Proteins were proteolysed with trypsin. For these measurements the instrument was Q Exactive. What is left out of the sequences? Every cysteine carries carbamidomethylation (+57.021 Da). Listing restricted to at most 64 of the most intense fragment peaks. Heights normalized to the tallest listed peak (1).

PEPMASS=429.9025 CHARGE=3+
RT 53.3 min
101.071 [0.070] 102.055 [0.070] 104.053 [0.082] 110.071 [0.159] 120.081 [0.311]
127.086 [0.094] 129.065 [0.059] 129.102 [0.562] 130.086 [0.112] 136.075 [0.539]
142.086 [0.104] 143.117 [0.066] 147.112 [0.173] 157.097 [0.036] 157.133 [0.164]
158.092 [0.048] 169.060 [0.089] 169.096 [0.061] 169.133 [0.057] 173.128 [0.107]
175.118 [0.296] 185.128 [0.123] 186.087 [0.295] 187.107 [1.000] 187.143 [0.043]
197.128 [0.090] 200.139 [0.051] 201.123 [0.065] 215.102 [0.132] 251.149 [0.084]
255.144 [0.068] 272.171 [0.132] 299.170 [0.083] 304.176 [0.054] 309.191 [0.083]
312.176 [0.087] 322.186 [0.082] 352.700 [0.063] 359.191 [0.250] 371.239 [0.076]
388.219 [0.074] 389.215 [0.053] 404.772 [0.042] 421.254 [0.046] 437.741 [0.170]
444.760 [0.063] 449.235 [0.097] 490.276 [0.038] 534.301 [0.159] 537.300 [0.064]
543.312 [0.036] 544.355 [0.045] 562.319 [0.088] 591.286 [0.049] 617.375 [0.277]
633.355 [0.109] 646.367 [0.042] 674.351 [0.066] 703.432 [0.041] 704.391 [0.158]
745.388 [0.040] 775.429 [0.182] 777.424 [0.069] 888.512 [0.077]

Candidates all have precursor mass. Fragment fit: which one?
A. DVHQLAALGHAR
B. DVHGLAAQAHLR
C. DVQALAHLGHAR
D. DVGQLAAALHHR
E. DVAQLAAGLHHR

D. Looking at matched b and y ions, we get 3 for A, 3 for B, 3 for C, 13 for D and 6 for E.

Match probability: 0.99
Annotation: y1 +R = 175.118, y2 +H = 312.176, y3 +H = 449.235, y4 +L = 562.319, y5 +A = 633.355, y6 +A = 704.391, y6^2 = 352.700, y7 +A = 775.429, y7^2 = 388.219, y8 +L = 888.512, y8^2 = 444.760, y10^2 +GQ = 537.300, b2 +DV = 215.102, y1-NH3 = 158.092, a2 = 187.107, internal GQL = 299.170, immonium Q = 101.071, immonium H = 110.071
Probable co-eluting peptide: HLAPDGYYVPR (3+, m/z 429.89): b2 = 251.149, y2 = 272.171, b3 = 322.186, y3 = 371.239, y4 = 534.301, b6 = 591.286